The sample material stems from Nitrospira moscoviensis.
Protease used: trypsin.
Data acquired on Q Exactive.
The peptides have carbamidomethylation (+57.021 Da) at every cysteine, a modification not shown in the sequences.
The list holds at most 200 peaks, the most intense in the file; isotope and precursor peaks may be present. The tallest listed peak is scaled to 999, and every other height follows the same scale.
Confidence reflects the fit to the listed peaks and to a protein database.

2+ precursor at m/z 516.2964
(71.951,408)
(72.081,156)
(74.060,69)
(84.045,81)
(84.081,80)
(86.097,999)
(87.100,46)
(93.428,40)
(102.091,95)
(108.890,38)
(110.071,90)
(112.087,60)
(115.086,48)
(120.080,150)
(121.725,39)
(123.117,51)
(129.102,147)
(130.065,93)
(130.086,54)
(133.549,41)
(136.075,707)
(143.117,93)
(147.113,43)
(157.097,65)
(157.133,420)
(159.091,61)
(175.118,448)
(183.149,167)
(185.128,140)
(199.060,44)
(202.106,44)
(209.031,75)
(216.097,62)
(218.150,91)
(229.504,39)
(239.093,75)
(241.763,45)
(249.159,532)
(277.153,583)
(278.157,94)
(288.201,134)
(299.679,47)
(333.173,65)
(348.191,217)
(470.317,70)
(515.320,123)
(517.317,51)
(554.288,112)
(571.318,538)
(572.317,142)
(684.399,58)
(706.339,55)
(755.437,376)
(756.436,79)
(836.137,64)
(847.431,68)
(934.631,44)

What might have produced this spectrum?
YLAIPLADR
Confidence: secure, 99%

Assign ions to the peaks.
y1 (175.118); y5 (571.318); y6 (684.399); y7 (755.437); b2 (277.153); b3 (348.191); y5-NH3 (554.288); a2 (249.159); internal-LA-CO (157.133); internal-LA (185.128); immonium L/I (86.097); immonium R-NH3 (112.087); immonium Y (136.075); immonium L/I 13C (87.100); b2 13C (278.157); y5 13C (572.317); y7 13C (756.436)

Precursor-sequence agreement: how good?
Theory gives m/z 516.2978; the error is then -2.8 ppm.

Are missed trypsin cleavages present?
No missed cleavages.